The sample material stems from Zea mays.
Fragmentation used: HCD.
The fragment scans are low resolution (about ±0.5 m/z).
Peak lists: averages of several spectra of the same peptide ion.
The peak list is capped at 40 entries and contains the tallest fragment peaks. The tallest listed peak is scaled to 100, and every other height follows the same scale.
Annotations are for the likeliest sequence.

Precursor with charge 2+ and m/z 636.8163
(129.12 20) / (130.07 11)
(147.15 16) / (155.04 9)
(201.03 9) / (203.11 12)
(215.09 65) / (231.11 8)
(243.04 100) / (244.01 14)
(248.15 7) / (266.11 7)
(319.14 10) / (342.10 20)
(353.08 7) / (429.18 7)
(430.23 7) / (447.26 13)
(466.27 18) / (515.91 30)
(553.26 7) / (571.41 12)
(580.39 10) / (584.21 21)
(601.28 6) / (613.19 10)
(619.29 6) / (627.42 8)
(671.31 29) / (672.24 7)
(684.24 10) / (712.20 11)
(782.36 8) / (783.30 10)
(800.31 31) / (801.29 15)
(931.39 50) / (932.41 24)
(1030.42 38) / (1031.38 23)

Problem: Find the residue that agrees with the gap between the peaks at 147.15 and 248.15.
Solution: The difference is 101.00, which corresponds to threonine (T), residue mass 101.05.

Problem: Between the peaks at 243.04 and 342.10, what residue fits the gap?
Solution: Gap of 99.06 observed, consistent with residue mass 99.07 for valine (V).

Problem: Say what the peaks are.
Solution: 147.15 is y1 | 248.15 is y2 | 319.14 is y3 | 447.26 is y4 | 584.21 is y5 | 671.31 is y6 | 800.31 is y7 | 931.39 is y8 | 466.27 is y8(2+) | 1030.42 is y9 | 515.91 is y9(2+) | 580.39 is y10(2+) | 243.04 is b2 | 342.10 is b3 | 129.12 is y1-H2O | 231.11 is y2-NH3 | 429.18 is y4-H2O | 430.23 is y4-NH3 | 782.36 is y7-H2O | 783.30 is y7-NH3 | 571.41 is y10-H2O(2+) | 215.09 is a2 | 801.29 is y7 M+1 | 932.41 is y8 M+1 | 1031.38 is y9 M+1

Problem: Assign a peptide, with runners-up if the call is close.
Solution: LEVMESHQATK
Certainty: 99%

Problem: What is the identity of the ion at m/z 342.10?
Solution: m/z 342.10 is assigned as b3, that is, the first 3 residues (LEV), charge 1+.

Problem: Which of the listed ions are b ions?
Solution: b2 and b3.

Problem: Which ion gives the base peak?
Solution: m/z 243.04 represents b2, namely the first 2 residues (LE), charge 1+.

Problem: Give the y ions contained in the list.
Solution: y1, y2, y3, y4, y5, y6, y7, y8, y9 and y10.